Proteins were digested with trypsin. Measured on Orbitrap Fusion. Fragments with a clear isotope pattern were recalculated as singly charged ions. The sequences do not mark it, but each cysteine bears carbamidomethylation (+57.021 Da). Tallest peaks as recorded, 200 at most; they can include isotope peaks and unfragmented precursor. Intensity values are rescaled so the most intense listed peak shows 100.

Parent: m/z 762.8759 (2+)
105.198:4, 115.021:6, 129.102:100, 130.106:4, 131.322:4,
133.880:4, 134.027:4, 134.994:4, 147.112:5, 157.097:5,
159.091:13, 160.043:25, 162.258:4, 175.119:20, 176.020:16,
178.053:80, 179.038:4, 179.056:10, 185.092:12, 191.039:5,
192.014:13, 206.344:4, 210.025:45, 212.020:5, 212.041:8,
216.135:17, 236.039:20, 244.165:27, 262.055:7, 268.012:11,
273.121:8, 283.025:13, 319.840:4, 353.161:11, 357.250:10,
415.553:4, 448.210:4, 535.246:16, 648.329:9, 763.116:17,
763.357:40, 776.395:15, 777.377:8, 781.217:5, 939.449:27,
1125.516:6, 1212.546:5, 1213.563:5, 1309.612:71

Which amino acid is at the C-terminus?
Arginine, i.e. R.

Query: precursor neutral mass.
1523.737 Da, obtained as 2 × (m/z − 1.00728).

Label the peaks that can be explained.
175.119 is y1 +R, 448.210 is y4 +SAD, 535.246 is y5 +S, 648.329 is y6 +I, 776.395 is y7 +Q, 939.449 is y8 +Y, 1125.516 is y9 +W, 1212.546 is y10 +S, 1309.612 is y11 +P, 216.135 is b2 +SK, 273.121 is y2-NH3, 159.091 is Imm-W

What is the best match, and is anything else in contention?
SKPSWYQISSADR (99%)

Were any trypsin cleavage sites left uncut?
None.

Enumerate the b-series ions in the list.
b2.

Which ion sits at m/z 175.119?
m/z 175.119 is y1: the last residue (R), charge 1+.